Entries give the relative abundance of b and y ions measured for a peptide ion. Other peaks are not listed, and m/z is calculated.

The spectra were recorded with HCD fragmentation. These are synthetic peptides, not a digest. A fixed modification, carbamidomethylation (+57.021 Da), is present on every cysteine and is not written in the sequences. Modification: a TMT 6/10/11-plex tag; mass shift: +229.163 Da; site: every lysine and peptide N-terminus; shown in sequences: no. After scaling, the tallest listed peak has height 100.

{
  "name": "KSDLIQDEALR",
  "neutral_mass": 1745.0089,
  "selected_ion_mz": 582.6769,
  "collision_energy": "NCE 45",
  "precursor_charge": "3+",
  "mz": [175.119, 288.203, 294.218, 337.734, 395.247, 451.789, 488.283, 508.331, 572.361, 587.428, 603.310, 629.874, 694.395, 731.368, 789.487, 844.452, 902.571, 957.536, 1015.655, 1159.595],
  "i": [58, 6, 3, 2, 100, 20, 29, 14, 7, 2, 6, 24, 3, 5, 11, 5, 3, 9, 2, 3],
  "ion": ["y1", "y2", "b1++", "b2++", "b3++", "b4++", "y4", "b5++", "b6++", "b1", "y5", "b7++", "b8++", "y6", "b3", "y7", "b4", "y8", "b5", "y10"]
}

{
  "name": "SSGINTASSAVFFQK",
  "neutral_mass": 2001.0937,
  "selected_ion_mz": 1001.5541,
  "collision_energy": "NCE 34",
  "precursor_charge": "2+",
  "mz": [317.202, 376.276, 404.234, 461.256, 504.334, 574.340, 651.403, 688.383, 771.430, 789.430, 798.471, 843.457, 860.468, 897.540, 947.500, 968.577, 1034.532, 1055.609, 1105.569, 1142.641, 1204.637, 1213.678, 1314.725, 1351.706, 1428.768, 1498.774, 1598.874, 1626.833, 1685.906],
  "i": [47, 100, 29, 55, 69, 56, 70, 50, 6, 35, 79, 4, 36, 29, 21, 18, 21, 18, 33, 25, 31, 15, 9, 13, 11, 4, 3, 2, 2],
  "ion": ["b1", "y1", "b2", "b3", "y2", "b4", "y3", "b5", "y12++", "b6", "y4", "y14++", "b7", "y5", "b8", "y6", "b9", "y7", "b10", "y8", "b11", "y9", "y10", "b12", "y11", "b13", "y13", "b14", "y14"]
}

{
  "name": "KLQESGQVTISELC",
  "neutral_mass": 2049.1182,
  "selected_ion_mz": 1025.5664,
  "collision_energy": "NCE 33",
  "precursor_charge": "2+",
  "mz": [179.048, 292.133, 421.175, 508.207, 587.428, 615.366, 621.291, 664.901, 700.512, 715.424, 722.339, 771.966, 815.482, 828.571, 880.004, 936.546, 957.613, 1044.645, 1101.667, 1229.725, 1328.794, 1429.842, 1542.926],
  "i": [37, 36, 2, 5, 9, 71, 2, 73, 5, 100, 1, 27, 25, 5, 25, 8, 5, 3, 3, 11, 9, 6, 3],
  "ion": ["y1", "y2", "y3", "y4", "b1", "b7++", "y5", "b8++", "b2", "b9++", "y6", "b10++", "b11++", "b3", "b12++", "b13++", "b4", "b5", "b6", "b7", "b8", "b9", "b10"]
}

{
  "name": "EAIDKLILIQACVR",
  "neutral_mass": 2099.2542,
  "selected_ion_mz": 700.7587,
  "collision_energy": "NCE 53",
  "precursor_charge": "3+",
  "mz": [175.119, 274.187, 359.213, 430.250, 434.218, 505.255, 508.313, 543.334, 564.855, 621.397, 633.314, 658.361, 677.939, 746.398, 859.482, 871.532, 972.566, 1015.619, 1085.650],
  "i": [86, 17, 100, 66, 7, 10, 53, 21, 51, 22, 7, 55, 7, 7, 11, 1, 9, 1, 4],
  "ion": ["y1", "y2", "b1", "b2", "y3", "y4", "b5++", "b3", "b6++", "b7++", "y5", "b4", "b8++", "y6", "y7", "y13++", "y8", "b5", "y9"]
}

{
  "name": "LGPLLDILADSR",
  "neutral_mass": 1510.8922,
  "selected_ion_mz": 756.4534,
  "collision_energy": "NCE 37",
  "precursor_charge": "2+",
  "mz": [175.119, 262.151, 343.254, 377.178, 400.276, 448.215, 561.299, 610.413, 674.383, 723.497, 789.410, 838.524, 902.494, 951.608, 1015.578, 1064.692, 1112.631, 1135.729, 1169.652, 1250.756],
  "i": [9, 100, 23, 3, 15, 2, 3, 11, 27, 7, 5, 39, 3, 11, 1, 5, 8, 3, 20, 18],
  "ion": ["y1", "y2", "b1", "y3", "b2", "y4", "y5", "b4", "y6", "b5", "y7", "b6", "y8", "b7", "y9", "b8", "y10", "b9", "y11", "b10"]
}